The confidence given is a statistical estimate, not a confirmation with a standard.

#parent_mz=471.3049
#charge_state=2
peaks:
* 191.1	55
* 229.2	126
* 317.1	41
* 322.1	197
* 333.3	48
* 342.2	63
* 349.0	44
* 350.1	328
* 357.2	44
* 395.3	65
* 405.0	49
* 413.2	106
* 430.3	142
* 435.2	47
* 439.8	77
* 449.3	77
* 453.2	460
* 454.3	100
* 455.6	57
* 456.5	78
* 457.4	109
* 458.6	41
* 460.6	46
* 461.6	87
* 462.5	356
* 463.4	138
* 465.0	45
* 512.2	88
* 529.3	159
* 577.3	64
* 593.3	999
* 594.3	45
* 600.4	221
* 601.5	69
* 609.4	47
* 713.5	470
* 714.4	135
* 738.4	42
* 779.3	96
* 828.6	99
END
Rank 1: LDLALVIGK
Confidence in the match: 40%
Also possible: LLDALVIGK 35%
These differ by one swap of neighbours.
Fragment annotation, assuming the first: 713.5 -> y7, 462.5 -> precursor-H2O 2+, 600.4 -> y6, 529.3 -> y5, 714.4 -> y7 iso1, 229.2 -> b2, 413.2 -> b4, 828.6 -> y8, 601.5 -> y6 iso1, 395.3 -> b4-H2O, 342.2 -> b3, 357.2 -> y7 2+, 738.4 -> b7, 317.1 -> y3

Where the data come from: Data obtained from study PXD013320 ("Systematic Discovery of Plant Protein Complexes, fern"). Sample species: Ceratopteris richardii. Recorded for this sample: run type: fraction series; material: frond extract; extract: native extract, size exclusion chromatography. The protein sample was treated with trypsin for digestion. The mass spectrometer was Orbitrap Fusion. Fragments were measured at unit resolution, so match them within 0.5 m/z.